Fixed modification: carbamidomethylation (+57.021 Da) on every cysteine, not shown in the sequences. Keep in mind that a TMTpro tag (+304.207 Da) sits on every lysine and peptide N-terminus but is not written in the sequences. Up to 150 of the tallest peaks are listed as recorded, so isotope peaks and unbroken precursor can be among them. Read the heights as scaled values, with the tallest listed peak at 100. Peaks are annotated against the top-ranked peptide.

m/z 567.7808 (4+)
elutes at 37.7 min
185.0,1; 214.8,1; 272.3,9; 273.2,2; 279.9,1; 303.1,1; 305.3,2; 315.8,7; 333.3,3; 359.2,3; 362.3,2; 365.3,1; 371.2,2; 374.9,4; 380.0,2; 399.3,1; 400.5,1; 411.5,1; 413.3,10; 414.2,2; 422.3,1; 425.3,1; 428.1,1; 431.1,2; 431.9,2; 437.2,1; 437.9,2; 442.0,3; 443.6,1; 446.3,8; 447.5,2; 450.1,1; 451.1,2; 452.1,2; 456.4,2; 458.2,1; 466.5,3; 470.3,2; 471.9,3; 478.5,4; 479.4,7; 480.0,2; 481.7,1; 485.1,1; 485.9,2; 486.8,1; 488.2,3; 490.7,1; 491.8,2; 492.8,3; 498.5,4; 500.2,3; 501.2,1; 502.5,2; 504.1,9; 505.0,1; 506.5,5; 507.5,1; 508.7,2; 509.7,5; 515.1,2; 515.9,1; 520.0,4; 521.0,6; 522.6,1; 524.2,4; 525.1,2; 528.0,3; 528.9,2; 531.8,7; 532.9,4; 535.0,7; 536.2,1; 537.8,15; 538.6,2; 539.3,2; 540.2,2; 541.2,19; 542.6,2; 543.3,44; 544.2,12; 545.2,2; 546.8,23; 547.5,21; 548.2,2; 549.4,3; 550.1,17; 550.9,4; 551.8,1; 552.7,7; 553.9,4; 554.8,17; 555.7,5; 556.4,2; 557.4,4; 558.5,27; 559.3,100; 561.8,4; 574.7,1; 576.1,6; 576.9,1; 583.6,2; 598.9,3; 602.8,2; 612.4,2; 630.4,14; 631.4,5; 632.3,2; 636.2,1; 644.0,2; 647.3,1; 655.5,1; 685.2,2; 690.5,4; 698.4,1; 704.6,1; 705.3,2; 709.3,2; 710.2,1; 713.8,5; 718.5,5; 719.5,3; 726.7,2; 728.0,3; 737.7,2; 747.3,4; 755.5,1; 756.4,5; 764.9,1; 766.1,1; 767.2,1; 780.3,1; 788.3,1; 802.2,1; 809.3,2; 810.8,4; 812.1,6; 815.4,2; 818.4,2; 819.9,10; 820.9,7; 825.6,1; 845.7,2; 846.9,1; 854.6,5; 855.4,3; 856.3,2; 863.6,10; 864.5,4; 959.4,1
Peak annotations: 359.2 = y3 +PSR; 446.3 = y4 +S; 543.3 = y5 +P; 272.3 = y5++; 630.4 = y6 +S; 690.5 = b4; 819.9 = b14++; 863.6 = b15++ +S; 544.2 = y5 isotope; 631.4 = y6 isotope
Suggested sequence: QSLGHGQH[Oxidation]GSGSGQSPSPSR
P(correct): 60%
Not ruled out: QSLGH[Oxidation]GQHGSGSGQSPSPSR, 15%; anything else, 25%
The doubt is over which residue is modified.
Neutral mass: 2267.094 Da

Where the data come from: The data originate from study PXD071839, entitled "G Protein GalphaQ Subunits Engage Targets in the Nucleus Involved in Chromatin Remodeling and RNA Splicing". The biological source of the sample is Homo sapiens. Sample conditions: strain: HEK293A; material: cells; extract: streptavidin pulldown of biotinylated proteins; multiplexed conditions: Galphaq(Q209L)-TurboID, Galphaq(wild type)-TurboID, TurboID-CaaX control. Proteolysis was carried out with trypsin. Note that the data were acquired on Orbitrap Fusion with CID fragmentation. Fragments were measured at unit resolution, so match them within 0.5 m/z.